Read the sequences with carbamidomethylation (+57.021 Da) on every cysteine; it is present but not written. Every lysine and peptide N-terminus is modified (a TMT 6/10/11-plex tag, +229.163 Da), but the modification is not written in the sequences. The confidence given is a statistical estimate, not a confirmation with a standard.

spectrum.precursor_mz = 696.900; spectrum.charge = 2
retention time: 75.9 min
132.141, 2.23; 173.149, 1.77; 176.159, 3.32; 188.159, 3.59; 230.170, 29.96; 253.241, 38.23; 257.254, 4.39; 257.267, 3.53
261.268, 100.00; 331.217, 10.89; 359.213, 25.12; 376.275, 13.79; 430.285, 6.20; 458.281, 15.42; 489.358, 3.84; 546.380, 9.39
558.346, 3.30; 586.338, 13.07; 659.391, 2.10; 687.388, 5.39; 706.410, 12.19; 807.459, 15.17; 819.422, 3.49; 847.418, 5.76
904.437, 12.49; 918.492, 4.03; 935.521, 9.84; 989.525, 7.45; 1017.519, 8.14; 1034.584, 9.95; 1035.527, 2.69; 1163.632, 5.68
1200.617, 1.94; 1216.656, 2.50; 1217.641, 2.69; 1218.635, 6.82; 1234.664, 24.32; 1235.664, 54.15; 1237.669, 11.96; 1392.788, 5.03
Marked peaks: {"376.275": "y1 +K", "489.358": "y2 +I", "546.380": "y3 +G", "807.459": "y5 +NM[Oxidation]", "1034.584": "y7 +LN", "359.213": "b1 +E", "586.338": "b3 +LN", "847.418": "b5 +NM[Oxidation]", "904.437": "b6 +G", "1017.519": "b7 +I", "331.217": "a1", "558.346": "a3", "819.422": "a5", "989.525": "a7", "1392.788": "precursor", "230.170": "intact tag"}
Leading candidate: ELNNM[Oxidation]GIK - 99%
Explained intensity: 35% | Bonds covered: 5 of 7 | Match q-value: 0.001 | Protein match: Cornifelin-like protein (MGAL_10B038479, A0A8B6FD84) | Position in protein: 111-118 | Neutral mass: 1391.785 Da | Order taken from the database: L2-N3, N4-M5

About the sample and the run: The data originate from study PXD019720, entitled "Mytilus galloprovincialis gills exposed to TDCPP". Taxon: Mytilus galloprovincialis. Sample conditions: run type: fraction series; material: gills; mixed conditions: control, solvent control (acetone) and TDCPP 10 µg/L at 7 and 28 days; extract: high pH reversed-phase peptide fraction; fraction: fraction 4. The proteins underwent trypsin digestion. Instrument used: LTQ Orbitrap Elite.